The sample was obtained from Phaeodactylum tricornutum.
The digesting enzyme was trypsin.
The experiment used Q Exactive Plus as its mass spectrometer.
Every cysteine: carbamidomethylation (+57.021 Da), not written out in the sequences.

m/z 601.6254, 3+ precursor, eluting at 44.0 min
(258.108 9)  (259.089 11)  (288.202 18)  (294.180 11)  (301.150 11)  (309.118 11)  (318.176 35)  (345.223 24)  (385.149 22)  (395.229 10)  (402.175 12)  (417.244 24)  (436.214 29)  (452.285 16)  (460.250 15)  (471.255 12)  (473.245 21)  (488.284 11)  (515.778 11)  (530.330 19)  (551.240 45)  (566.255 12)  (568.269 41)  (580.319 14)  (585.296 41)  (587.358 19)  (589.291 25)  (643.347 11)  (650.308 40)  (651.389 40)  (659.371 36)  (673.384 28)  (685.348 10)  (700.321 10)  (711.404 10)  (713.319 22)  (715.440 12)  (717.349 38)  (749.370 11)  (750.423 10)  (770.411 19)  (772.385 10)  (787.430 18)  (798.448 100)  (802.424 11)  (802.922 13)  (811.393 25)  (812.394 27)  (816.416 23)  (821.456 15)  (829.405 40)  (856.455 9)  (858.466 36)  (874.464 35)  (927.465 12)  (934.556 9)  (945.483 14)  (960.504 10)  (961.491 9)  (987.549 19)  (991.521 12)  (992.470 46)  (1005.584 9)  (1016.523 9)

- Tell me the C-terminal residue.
  It is lysine (K).

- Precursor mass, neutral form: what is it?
  1801.854 Da, calculated as (m/z − 1.00728) × 3.

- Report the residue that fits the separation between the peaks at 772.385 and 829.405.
  The interval measures 57.020 and matches glycine (G), residue mass 57.021.

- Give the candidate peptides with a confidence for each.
  KNDLNPEYGETFTFK
P(correct): 99%

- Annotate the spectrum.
  y2 (294.180), y3 (395.229), y5 (643.347), y6 (772.385), y7 (829.405), y8 (992.470), b4 (471.255), b5 (585.296), b7 (811.393), b5-NH3 (568.269)

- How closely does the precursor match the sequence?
  Error +1.2 ppm vs. calculated m/z 601.6247.